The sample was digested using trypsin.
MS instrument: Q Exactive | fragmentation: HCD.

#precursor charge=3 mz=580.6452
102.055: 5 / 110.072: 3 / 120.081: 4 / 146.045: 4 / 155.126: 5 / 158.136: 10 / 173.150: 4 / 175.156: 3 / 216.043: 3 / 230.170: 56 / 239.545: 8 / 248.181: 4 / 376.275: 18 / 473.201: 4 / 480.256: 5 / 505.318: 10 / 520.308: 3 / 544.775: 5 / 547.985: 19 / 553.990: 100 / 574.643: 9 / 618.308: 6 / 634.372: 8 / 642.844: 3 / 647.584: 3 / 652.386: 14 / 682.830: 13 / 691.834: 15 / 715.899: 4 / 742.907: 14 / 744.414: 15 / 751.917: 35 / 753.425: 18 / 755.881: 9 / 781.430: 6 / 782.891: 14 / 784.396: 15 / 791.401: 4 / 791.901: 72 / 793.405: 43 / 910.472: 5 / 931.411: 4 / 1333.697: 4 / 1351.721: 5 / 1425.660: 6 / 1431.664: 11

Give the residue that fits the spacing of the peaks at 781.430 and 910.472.
For a gap of 129.042, the match is glutamate (E), with residue mass 129.043.

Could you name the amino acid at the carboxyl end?
Lysine, written K.

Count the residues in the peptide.
A total of 7 residues.

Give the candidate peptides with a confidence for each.
(+229.16)-Y(+79.97)K(+229.16)EEFEK(+229.16) [0.99]

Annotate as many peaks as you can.
102.055: immonium E | 120.081: immonium F | 216.043: immonium Y(ph) | 230.170: intact tag | 376.275: y1 | 473.201: b1 | 480.256: b3^2+ | 505.318: y2 | 544.775: b4^2+ | 547.985: parent-H3PO4^3+ | 574.643: parent-H2O^3+ | 618.308: b5^2+ | 634.372: y6^2+ | 652.386: y3 | 682.830: b6^2+ | 781.430: y4 | 910.472: y5

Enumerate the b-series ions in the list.
b1, b3, b4, b5 and b6.

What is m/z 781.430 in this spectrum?
Ion y4 is the peak at m/z 781.430: the last 4 residues (EFEK), charge 1+.

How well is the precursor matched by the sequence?
With a calculated m/z of 580.6457, the error comes to -0.8 ppm.